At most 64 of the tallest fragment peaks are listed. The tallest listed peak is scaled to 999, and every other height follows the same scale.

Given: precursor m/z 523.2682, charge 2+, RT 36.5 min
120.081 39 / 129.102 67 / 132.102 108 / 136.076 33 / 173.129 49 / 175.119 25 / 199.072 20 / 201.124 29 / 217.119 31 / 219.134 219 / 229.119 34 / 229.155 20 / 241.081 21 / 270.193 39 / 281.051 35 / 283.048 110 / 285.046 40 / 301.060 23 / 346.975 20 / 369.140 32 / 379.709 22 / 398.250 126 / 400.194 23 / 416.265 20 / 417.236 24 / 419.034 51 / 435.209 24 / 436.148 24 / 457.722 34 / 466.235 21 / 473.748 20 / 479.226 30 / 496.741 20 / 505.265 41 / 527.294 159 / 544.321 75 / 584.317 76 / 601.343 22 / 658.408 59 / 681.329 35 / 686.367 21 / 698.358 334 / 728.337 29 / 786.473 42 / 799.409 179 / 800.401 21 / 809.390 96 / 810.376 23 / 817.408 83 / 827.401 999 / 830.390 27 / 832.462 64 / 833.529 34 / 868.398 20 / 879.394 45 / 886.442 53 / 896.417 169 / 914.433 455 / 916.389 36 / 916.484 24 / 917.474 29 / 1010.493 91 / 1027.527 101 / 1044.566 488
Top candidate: RLQEGNESL - 0.99
Chemical formula: C42H72N14O17 | Theoretical neutral mass: 1044.5200 Da | Matched intensity: 58% | Species: Homo sapiens | Observed mass: 1044.522 Da
Assignments: 132.102 [y1], 219.134 [y2], 270.193 [b2], 398.250 [b3], 527.294 [b4], 584.317 [b5], 698.358 [b6], 827.401 [b7], 914.433 [b8], 457.722 [b8 2+], 201.124 [y2-H2O], 681.329 [b6-NH3], 809.390 [b7-H2O], 810.376 [b7-NH3], 896.417 [b8-H2O], 799.409 [a7], 886.442 [a8]

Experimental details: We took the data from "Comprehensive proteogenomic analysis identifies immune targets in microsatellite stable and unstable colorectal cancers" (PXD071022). Species of origin: Homo sapiens. Conditions of this sample: material: primary tumor tissue (colon); clinical group: mucinous adenocarcinoma; extract: HLA class I peptides (W6/32 immunoprecipitation). Protease digestion: not performed. Instrument for these spectra: Orbitrap Ascend.